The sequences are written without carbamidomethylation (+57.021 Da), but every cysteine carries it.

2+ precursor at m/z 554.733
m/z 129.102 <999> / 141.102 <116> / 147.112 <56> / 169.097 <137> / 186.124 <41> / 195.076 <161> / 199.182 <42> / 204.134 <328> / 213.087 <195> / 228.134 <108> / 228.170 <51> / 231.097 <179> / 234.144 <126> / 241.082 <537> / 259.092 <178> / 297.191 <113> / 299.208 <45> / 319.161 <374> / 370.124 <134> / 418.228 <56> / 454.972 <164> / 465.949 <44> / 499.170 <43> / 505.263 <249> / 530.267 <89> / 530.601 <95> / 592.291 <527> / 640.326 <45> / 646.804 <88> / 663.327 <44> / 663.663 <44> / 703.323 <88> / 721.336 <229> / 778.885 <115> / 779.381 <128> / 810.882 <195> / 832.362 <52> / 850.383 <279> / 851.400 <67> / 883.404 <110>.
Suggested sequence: EEEESSVDGK - 0.99
Modifications: none | Matched intensity: 65% | Cleavages seen: 8 of 9
Fragment matches:
147.112 → y1 +K
204.134 → y2 +G
319.161 → y3 +D
418.228 → y4 +V
505.263 → y5 +S
592.291 → y6 +S
721.336 → y7 +E
850.383 → y8 +E
259.092 → b2 +EE
129.102 → y1-H2O
186.124 → y2-H2O
703.323 → y7-H2O
832.362 → y8-H2O
241.082 → b2-H2O
370.124 → b3-H2O
499.170 → b4-H2O
231.097 → a2

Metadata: Sample from Homo sapiens. Acquired with HCD fragmentation.